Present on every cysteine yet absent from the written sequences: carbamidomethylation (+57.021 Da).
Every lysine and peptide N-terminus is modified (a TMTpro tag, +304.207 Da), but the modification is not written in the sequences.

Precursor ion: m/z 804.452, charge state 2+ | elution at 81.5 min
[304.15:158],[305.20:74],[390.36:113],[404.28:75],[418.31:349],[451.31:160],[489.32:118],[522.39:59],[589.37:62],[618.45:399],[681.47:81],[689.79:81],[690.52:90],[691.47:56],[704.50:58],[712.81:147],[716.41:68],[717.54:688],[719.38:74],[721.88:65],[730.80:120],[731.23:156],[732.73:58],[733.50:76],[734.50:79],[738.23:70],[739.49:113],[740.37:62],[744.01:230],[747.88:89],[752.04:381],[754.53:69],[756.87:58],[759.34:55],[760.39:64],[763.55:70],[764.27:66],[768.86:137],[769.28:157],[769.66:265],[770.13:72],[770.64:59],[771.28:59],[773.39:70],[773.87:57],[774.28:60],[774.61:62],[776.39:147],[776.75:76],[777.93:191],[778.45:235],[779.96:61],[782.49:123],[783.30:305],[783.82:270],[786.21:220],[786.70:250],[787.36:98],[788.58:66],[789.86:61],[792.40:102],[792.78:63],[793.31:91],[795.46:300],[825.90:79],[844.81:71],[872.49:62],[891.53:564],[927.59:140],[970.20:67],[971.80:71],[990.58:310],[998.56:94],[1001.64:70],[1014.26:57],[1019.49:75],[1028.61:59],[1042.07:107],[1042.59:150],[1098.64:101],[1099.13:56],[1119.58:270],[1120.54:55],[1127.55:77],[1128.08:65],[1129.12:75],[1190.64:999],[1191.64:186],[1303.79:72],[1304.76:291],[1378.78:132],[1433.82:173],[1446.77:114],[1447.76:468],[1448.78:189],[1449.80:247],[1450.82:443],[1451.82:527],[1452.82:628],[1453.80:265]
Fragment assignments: {"y2": 304.15, "a1": 390.36, "b1": 418.31, "b2": 489.32, "b3": 618.45, "y5": 681.47, "b4": 717.54, "y6-H2O": 776.39, "prec-H2O^2": 795.46, "y7": 891.53, "b6": 927.59, "y8": 990.58, "b7": 1028.61, "y9": 1119.58, "y9 M+1": 1120.54, "y10": 1190.64, "y10 M+1": 1191.64, "b9": 1304.76, "b10": 1433.82}
Proposed peptides:
- IAEVPITFEER [99%]
Explained intensity: 34%; Bonds covered: 8 of 10; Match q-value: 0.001; Protein: Dolichol-phosphate mannosyltransferase in lipid-linked oligosaccharide synthesis cluster (KY5_7421, A0A291QL55); Position in protein: 218-228; Residues the ladder does not order: P5-I6, F8-E9

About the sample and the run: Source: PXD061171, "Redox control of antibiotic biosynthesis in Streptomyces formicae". The sample was obtained from Streptomyces formicae. The sample: material: whole-cell biomass; medium: SFM agar; time: 5 days growth. Proteins were subjected to digestion with trypsin. Instrument: Orbitrap Eclipse, CID. Fragment m/z values are accurate only to about 0.5.